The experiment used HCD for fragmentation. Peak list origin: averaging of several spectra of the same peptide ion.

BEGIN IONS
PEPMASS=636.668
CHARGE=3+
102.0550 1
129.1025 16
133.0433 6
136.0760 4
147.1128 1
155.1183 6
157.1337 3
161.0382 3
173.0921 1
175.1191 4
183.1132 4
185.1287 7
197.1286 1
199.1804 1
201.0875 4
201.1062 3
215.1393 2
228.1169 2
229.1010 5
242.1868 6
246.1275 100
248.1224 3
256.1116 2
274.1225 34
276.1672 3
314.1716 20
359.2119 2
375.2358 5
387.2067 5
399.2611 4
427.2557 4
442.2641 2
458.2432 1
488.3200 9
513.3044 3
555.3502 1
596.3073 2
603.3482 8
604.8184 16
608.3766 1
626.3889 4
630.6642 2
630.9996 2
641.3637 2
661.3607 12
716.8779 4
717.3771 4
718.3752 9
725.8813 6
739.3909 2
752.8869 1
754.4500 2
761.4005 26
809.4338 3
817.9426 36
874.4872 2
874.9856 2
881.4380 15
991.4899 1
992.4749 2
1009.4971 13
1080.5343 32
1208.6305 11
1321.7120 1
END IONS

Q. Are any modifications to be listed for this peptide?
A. Yes, it carries carbamidomethylation on C1.

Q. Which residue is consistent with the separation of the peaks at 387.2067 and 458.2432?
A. The peaks are 71.0365 apart, matching alanine (A) with residue mass 71.0371.

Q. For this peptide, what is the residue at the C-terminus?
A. R (arginine).

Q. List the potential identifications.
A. C[+57.0215]IIAEIKAQYDDIVTR
Match confidence: 99%

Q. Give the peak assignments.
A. 175.12 -> y1 +R, 276.17 -> y2 +T, 375.24 -> y3 +V, 488.32 -> y4 +I, 603.35 -> y5 +D, 718.38 -> y6 +D, 881.44 -> y7 +Y, 1009.50 -> y8 +Q, 1080.53 -> y9 +A, 1208.63 -> y10 +K, 604.82 -> y10 2+, 1321.71 -> y11 +I, 661.36 -> y11 2+, 725.88 -> y12 2+ +E, 761.40 -> y13 2+ +A, 817.94 -> y14 2+ +I, 874.49 -> y15 2+ +I, 274.12 -> b2 +C[+57.0215]I, 387.21 -> b3 +I, 458.24 -> b4 +A, 991.49 -> y8-H2O, 992.47 -> y8-NH3, 596.31 -> y10-NH3 2+, 716.88 -> y12-H2O 2+, 752.89 -> y13-NH3 2+, 809.43 -> y14-NH3 2+, 256.11 -> b2-H2O, 133.04 -> a1, 246.13 -> a2, 359.21 -> a3, 630.66 -> precursor-H2O 3+, 631.00 -> precursor-NH3 3+, 157.13 -> internal-IA-CO, 173.09 -> internal-AE-CO, 185.13 -> internal-IA, 201.09 -> internal-AE, 242.19 -> internal-IK, 314.17 -> internal-IAE, 427.26 -> internal-IIAE, 442.26 -> internal-AEIK, 102.06 -> immonium E, 136.08 -> immonium Y, 717.38 -> y12-H2O 2+ iso1, 874.99 -> y15 2+ iso1